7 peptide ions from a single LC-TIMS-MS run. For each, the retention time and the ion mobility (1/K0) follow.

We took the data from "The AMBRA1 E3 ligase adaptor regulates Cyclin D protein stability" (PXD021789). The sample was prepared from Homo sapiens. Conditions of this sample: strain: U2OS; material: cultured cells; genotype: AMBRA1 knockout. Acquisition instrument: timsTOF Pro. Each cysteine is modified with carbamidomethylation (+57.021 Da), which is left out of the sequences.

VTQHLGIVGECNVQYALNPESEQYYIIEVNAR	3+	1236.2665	28.8	1.146
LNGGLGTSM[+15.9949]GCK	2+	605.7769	5.3	0.920
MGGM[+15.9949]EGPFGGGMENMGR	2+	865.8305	18.1	1.057
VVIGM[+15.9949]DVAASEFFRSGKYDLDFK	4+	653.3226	27.0	0.915
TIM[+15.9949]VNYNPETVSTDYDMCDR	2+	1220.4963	21.1	1.265
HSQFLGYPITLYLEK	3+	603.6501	27.6	0.919
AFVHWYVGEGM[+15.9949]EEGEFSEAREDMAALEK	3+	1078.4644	26.1	1.112